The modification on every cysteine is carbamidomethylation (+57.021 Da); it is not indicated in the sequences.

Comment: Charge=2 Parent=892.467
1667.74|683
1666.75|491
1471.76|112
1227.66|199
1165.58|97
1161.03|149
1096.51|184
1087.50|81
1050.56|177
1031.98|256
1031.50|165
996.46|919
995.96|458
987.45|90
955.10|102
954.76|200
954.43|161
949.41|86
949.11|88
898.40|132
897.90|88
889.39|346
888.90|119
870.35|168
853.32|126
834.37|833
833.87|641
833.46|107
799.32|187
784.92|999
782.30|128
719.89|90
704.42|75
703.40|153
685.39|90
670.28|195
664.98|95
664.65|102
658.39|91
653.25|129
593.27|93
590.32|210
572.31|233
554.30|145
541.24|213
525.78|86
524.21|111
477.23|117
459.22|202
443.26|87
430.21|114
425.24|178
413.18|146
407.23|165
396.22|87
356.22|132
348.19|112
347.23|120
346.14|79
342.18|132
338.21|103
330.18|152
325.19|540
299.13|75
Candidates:
  NTPPFPVMQGPVIAMGK (low)
Observed mass: 1782.919 Da
Annotated peaks:
784.92: y15^2+
1227.66: y12
1471.76: y14
Looks chimeric with: ELLSFLPSNNQEEAPVQPCEDDAFRAEESLK/4 at m/z 891.42, with y3 347.23, b3 356.22, b5 590.32, b6 703.40, y9 1050.56, y10 1165.58, y14 1666.75

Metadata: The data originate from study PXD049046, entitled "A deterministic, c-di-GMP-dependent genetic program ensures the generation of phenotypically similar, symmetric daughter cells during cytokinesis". Species: Myxococcus xanthus. Sample details: material: cells; treatment: biotin 100 µM and cephalexin 35 µg/ml; time: 4 h; medium: 1% CTT liquid medium; extract: streptavidin enrichment of biotinylated proteins, on-bead tryptic digest. enzyme=trypsin. Precursors were fragmented using HCD; instrument: Orbitrap Exploris 480.